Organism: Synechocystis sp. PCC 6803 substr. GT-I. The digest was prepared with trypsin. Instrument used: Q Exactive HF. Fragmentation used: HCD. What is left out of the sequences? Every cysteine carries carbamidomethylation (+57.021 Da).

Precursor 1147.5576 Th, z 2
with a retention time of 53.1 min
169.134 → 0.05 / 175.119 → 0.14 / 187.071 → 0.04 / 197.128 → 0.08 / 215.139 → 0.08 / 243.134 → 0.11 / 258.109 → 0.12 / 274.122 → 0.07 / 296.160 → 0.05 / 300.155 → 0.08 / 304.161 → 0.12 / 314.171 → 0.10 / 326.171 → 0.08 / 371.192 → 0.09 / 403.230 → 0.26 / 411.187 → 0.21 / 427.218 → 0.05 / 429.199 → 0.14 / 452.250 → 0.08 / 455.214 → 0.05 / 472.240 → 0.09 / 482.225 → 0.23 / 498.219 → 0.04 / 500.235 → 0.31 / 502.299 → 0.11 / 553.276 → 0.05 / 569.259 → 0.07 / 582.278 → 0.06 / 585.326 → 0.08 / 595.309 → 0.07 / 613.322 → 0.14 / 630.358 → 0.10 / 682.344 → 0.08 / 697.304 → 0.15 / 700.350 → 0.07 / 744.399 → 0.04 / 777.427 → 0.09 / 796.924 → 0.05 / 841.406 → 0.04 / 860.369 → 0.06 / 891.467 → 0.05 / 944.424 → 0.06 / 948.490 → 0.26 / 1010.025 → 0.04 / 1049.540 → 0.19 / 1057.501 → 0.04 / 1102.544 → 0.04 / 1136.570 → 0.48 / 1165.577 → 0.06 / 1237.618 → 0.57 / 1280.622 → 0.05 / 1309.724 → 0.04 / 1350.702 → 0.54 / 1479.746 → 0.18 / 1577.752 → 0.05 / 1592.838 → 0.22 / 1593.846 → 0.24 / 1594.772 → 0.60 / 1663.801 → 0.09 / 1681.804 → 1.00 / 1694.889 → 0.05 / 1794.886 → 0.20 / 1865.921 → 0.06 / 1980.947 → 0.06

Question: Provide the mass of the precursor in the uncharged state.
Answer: It is 2293.101 Da, since (m/z − 1.00728) × 2 gives that value.

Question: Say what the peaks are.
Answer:
mz,ion
175.119,y1
304.161,y2
403.230,y3
502.299,y4
630.358,y5
777.427,y6
891.467,y7
948.490,y8
1049.540,y9
1136.570,y10
1237.618,y11
1350.702,y12
1479.746,y13
1594.772,y14
1681.804,y15
841.406,y15(2+)
1794.886,y16
1865.921,y17
1980.947,y18
243.134,b2
314.171,b3
429.199,b4
500.235,b5
613.322,b6
700.350,b7
944.424,b9
1057.501,b10
1577.752,y14-NH3
1663.801,y15-H2O
296.160,b3-H2O
411.187,b4-H2O
482.225,b5-H2O
595.309,b6-H2O
682.344,b7-H2O
215.139,a2
472.240,a5
585.326,a6
187.071,internal AD
258.109,internal ADA
300.155,internal LAD
371.192,internal LADA

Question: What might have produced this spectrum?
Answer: ELADALSN(+0.98)ELTSTGNFQVVER
Match confidence: 0.99
Runners-up: none

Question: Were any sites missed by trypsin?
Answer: None were missed.

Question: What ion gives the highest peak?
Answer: m/z 1681.804 is labelled y15, which refers to the last 15 residues (SNELTSTGNFQVVER), charge 1+.

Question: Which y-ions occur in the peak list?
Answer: y1, y2, y3, y4, y5, y6, y7, y8, y9, y10, y11, y12, y13, y14, y15, y16, y17 and y18.